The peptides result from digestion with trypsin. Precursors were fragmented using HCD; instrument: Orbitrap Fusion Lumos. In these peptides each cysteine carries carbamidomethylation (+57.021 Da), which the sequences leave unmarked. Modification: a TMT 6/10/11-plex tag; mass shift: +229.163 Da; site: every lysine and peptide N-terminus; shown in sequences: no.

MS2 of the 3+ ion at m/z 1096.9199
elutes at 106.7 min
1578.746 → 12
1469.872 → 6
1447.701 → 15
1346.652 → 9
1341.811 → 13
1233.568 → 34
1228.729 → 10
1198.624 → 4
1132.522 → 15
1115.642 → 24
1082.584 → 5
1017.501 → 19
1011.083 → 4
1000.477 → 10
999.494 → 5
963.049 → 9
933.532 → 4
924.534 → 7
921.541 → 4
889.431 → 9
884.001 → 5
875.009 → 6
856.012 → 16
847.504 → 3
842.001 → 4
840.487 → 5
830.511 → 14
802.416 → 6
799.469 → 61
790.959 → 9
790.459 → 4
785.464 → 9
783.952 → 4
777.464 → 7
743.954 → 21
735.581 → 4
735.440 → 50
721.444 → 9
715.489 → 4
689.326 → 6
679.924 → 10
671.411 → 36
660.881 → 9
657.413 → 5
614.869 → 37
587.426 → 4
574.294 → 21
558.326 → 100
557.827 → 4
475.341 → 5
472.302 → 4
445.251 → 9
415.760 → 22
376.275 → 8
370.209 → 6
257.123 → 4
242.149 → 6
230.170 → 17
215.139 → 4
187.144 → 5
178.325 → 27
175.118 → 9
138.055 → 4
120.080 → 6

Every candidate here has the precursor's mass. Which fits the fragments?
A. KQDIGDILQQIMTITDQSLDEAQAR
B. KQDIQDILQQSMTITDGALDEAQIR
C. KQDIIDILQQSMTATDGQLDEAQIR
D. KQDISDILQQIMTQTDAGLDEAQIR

Choose A, KQDIGDILQQIMTITDQSLDEAQAR. Ion matches (b and y): 26 for A, 6 for B, 6 for C and 6 for D.

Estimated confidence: 99%
Fragment annotation:
y1 175.118
y4 445.251
y5 574.294
y6 689.326
y8 889.431
y9 1017.501
y10 1132.522
y11 1233.568
y12 1346.652
y13 1447.701
y14 1578.746
b1 587.426
b2 715.489
b3 830.511
b3²⁺ 415.760
b4²⁺ 472.302
b6 1115.642
b6²⁺ 558.326
b7 1228.729
b7²⁺ 614.869
b8 1341.811
b8²⁺ 671.411
b9 1469.872
b9²⁺ 735.440
b10²⁺ 799.469
b11²⁺ 856.012
y9-H2O 999.494
y9-NH3 1000.477
b10-H2O²⁺ 790.459
b10-NH3²⁺ 790.959
b11-NH3²⁺ 847.504
b13-H2O²⁺ 963.049
int. TI-CO 187.144
int. TI 215.139
int. LQ 242.149
int. QQ 257.123
int. LQQ 370.209
whole tag 230.170